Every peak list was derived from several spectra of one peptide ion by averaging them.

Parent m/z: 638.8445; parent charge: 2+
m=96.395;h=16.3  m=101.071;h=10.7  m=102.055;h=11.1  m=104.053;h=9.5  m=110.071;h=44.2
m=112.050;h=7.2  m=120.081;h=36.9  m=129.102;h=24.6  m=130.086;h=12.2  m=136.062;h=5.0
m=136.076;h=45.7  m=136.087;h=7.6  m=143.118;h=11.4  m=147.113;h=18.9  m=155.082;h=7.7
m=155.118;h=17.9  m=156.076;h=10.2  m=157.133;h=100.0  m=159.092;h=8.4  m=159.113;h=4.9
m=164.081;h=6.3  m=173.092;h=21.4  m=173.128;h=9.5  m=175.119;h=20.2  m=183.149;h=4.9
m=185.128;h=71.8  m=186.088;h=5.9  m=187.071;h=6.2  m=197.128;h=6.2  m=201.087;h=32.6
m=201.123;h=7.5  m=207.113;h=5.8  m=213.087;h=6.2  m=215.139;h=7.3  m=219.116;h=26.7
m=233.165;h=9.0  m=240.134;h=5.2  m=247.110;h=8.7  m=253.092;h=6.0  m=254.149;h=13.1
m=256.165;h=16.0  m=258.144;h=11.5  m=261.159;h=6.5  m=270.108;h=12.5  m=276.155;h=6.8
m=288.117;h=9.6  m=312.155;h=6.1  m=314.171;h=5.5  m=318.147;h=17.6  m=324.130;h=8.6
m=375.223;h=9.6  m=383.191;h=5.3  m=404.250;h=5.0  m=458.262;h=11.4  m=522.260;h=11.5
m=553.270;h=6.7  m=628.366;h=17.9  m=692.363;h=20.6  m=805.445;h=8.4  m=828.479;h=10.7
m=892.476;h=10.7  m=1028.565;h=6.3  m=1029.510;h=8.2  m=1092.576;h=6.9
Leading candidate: ALAESIGIM[Oxidation]VEK
Reliability: 0.99
Backbone bonds with an ion: 9 of 11
Fragment matches: {"147.113": "y1", "276.155": "y2", "375.223": "y3", "522.260": "y4", "692.363": "y6", "805.445": "y7", "892.476": "y8", "185.128": "b2", "256.165": "b3", "129.102": "y1-H2O", "130.086": "y1-NH3", "258.144": "y2-H2O", "458.262": "y4-CH4SO", "628.366": "y6-CH4SO", "828.479": "y8-CH4SO", "1028.565": "y10-CH4SO", "157.133": "a2", "270.108": "internal-AES-H2O", "288.117": "internal-AES", "314.171": "internal-LAE", "318.147": "internal-GIM[Oxidation]", "102.055": "imm E", "104.053": "imm M"}

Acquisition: Organism(s): Escherichia coli. The experiment used HCD for fragmentation.